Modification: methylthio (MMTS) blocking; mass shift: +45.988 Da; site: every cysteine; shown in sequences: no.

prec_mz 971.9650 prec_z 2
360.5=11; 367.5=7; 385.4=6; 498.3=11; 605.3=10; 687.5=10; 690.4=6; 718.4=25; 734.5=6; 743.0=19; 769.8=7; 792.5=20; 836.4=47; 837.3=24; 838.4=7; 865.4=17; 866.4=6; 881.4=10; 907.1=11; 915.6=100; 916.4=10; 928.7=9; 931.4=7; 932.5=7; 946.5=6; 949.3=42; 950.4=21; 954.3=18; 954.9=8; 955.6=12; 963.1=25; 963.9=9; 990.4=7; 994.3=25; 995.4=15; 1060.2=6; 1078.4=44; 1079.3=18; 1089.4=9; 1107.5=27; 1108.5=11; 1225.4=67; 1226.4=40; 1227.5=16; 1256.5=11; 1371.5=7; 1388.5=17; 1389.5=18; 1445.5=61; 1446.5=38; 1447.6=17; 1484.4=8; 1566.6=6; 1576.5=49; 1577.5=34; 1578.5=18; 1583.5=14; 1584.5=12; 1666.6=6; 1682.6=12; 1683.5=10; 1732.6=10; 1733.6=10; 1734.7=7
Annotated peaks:
- b5, 498.3
- y6, 687.5
- a7, 690.4
- b7, 718.4
- y7, 836.4
- y7 iso1, 837.3
- b8, 865.4
- b8 iso1, 866.4
- y16^2, 915.6
- y8-H2O, 931.4
- y8-NH3, 932.5
- y8, 949.3
- y8 iso1, 950.4
- precursor-H2O^2, 963.1
- b9, 994.3
- b9 iso1, 995.4
- y9-H2O, 1060.2
- y9, 1078.4
- y9 iso1, 1079.3
- b10-H2O, 1089.4
- b10, 1107.5
- b10 iso1, 1108.5
- y10, 1225.4
- y10 iso1, 1226.4
- b11, 1256.5
- y11-NH3, 1371.5
- y11, 1388.5
- y11 iso1, 1389.5
- y12, 1445.5
- y12 iso1, 1446.5
- b13, 1484.4
- b14-NH3, 1566.6
- y13, 1576.5
- y13 iso1, 1577.5
- b14, 1583.5
- b14 iso1, 1584.5
- b15, 1682.6
- b15 iso1, 1683.5
- y15, 1732.6
- y15 iso1, 1733.6
Potential peptides:
- LPGVMGYFEICNNVVNK 99%
PTMs: only the fixed ones
Explained intensity: 78%
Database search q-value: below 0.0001

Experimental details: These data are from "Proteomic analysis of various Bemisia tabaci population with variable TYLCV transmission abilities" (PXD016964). Sample origin: Bemisia tabaci. Proteolysis was carried out with trypsin. Tandem mass spectra were obtained on LTQ Orbitrap Velos. Fragments were measured at unit resolution, so match them within 0.5 m/z.